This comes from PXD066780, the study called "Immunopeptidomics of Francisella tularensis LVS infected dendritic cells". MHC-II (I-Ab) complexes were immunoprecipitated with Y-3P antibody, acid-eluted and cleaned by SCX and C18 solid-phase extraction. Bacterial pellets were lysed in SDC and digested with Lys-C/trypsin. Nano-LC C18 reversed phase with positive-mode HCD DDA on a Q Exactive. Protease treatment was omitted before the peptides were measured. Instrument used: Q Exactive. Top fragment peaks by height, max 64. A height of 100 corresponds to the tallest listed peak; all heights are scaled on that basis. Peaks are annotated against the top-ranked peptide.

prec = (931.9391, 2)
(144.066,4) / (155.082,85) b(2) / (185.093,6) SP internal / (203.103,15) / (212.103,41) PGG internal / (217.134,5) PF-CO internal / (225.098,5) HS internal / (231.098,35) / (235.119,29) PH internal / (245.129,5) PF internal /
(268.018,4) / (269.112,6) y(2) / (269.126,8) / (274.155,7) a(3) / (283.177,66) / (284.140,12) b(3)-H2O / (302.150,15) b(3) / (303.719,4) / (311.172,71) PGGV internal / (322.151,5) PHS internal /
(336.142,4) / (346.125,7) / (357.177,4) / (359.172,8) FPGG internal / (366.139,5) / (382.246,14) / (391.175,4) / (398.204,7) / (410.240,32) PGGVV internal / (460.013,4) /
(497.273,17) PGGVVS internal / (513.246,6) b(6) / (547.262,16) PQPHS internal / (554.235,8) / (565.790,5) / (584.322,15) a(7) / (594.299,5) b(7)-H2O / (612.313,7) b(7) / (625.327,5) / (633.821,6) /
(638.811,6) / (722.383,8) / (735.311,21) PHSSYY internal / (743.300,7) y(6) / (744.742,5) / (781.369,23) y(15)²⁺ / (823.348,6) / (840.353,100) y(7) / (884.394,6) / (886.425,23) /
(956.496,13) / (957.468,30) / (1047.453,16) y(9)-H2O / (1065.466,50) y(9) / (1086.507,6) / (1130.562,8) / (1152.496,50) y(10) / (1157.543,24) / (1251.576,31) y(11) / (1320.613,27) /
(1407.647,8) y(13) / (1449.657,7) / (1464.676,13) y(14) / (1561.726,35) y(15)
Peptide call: GPFPGGVVSPQPHSSYYS (0.99)
Formula: C86H119N21O26 | Matched intensity: 67% | Order not shown by the fragments: G1-P2, P10-Q11, H13-Y16, Y17-S18